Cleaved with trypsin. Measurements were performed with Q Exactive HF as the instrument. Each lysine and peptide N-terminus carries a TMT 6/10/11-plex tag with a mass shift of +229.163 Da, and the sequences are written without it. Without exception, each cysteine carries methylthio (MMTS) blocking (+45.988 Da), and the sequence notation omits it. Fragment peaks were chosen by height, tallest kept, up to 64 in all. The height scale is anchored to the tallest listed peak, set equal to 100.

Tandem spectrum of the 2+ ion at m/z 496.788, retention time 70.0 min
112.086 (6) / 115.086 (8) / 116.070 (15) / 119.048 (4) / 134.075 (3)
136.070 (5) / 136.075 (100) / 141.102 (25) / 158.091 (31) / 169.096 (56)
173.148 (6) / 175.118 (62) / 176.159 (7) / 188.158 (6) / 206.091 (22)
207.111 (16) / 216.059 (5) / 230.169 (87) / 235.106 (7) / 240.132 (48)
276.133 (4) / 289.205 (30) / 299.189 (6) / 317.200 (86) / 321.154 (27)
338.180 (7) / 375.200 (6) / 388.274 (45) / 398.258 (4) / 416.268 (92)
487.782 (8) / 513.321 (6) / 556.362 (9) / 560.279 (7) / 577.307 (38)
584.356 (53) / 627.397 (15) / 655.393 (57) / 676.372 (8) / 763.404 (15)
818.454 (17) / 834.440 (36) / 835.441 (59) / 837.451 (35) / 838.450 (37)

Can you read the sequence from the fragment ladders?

The precursor appears at m/z 496.788 with charge 2+; its neutral mass is 991.561 Da.

The y ions, taken from the C-terminus, build up from water plus a proton (19.018):
y1 175.118: +156.100 = R
y2 338.180: +163.062 = Y
y ion 577.307: +239.127 = residues left unassigned
y ion 676.372: +99.065 = V
From the end of the y ladder to the whole peptide (MH+): 316.20 = S with the terminal +229.16

b ladder (N-terminus first), start = proton (1.007):
b1 317.200: +316.193 = S with the terminal +229.16
b2 416.268: +99.068 = V
b3 513.321: +97.053 = P
b4 584.356: +71.035 = A
b5 655.393: +71.037 = A
b6 818.454: +163.061 = Y
Whole peptide (MH+, less water) minus the last b ion: 156.10 = R

Record: peptide SVPAAYR, matched; mass 991.565 Da, calculated.

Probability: 99%
Fragment matches: 175.118 -> y1 +R; 338.180 -> y2 +Y; 577.307 -> y5 +PAA; 676.372 -> y6 +V; 317.200 -> b1 +S; 416.268 -> b2 +V; 513.321 -> b3 +P; 584.356 -> b4 +A; 655.393 -> b5 +A; 818.454 -> b6 +Y; 158.091 -> y1-17; 321.154 -> y2-17; 560.279 -> y5-17; 398.258 -> b2-18; 289.205 -> a1; 388.274 -> a2; 556.362 -> a4; 627.397 -> a5; 487.782 -> prec-18^2+; 141.102 -> int(PA-28); 169.096 -> int(PA); 207.111 -> int(AY-28); 235.106 -> int(AY); 240.132 -> int(PAA); 112.086 -> Imm-R-17; 136.075 -> Imm-Y; 230.169 -> whole tag